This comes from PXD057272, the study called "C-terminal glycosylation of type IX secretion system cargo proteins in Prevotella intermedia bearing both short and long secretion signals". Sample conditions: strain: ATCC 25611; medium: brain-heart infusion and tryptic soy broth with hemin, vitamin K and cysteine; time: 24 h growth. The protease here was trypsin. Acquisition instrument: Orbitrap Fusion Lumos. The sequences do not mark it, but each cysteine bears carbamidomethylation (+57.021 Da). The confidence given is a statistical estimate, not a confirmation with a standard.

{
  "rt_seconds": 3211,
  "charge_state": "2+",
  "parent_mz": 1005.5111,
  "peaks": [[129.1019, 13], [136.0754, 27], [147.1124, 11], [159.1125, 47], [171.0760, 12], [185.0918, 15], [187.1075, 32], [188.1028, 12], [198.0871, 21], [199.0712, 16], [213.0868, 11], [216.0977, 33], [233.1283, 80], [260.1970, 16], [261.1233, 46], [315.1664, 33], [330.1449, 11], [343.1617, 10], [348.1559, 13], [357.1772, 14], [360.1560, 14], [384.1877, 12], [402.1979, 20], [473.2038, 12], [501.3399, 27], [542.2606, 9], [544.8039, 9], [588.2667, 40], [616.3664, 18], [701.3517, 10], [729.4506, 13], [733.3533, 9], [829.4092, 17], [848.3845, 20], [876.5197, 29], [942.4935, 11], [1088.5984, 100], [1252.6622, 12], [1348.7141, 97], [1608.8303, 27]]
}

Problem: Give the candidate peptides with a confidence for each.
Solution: {"SVQSPYPYPDFLDLQLK": 0.99}

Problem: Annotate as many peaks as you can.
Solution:
129.1019 → y1-H2O
136.0754 → imm Y
147.1124 → y1
159.1125 → a2
185.0918 → internal-SP
187.1075 → b2
188.1028 → internal-QS-CO
198.0871 → internal-QS-H2O
213.0868 → internal-PD
216.0977 → internal-QS
233.1283 → internal-PY-CO
260.1970 → y2
261.1233 → internal-PY
315.1664 → b3
330.1449 → internal-SPY-H2O
348.1559 → internal-SPY
357.1772 → internal-DLQ
360.1560 → internal-PDF
384.1877 → b4-H2O
402.1979 → b4
473.2038 → internal-PYPD
501.3399 → y4
544.8039 → y9++
588.2667 → internal-PDFLD
616.3664 → y5
701.3517 → internal-PDFLDL
729.4506 → y6
733.3533 → internal-PYPDFL
876.5197 → y7
1088.5984 → y9
1348.7141 → y11
1608.8303 → y13

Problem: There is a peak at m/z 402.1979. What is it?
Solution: m/z 402.1979 is b4: the first 4 residues (SVQS), charge 1+.

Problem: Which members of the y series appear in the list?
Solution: y1, y2, y4, y5, y6, y7, y9, y11 and y13.

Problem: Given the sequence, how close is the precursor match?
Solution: The computed m/z is 1005.5146; the error is therefore -3.5 ppm.